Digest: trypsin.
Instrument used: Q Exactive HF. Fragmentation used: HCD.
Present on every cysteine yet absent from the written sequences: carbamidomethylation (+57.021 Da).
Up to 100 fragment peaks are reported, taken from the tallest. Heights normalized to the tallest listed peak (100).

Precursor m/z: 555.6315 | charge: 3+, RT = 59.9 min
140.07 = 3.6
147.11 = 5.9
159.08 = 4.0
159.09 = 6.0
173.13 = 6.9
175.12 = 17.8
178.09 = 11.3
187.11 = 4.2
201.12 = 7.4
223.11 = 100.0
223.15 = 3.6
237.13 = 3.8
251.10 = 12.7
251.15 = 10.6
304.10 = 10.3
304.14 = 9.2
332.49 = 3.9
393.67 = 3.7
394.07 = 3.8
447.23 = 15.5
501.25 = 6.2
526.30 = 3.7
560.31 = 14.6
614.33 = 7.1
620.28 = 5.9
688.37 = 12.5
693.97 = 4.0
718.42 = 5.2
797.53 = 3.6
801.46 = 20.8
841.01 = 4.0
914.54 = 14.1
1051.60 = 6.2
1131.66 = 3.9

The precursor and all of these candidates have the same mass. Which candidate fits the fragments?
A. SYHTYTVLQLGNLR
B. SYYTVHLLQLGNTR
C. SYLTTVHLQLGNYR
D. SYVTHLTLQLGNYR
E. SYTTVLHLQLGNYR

Option B.

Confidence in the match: almost certain
Peak assignments: 175.12 [y1 +R] | 447.23 [y4 +GNT] | 560.31 [y5 +L] | 688.37 [y6 +Q] | 801.46 [y7 +L] | 914.54 [y8 +L] | 1051.60 [y9 +H] | 526.30 [y9++] | 251.10 [b2 +SY] | 223.11 [a2] | 173.13 [int TV-CO] | 201.12 [int TV] | 251.15 [int HL] | 501.25 [int YTVH]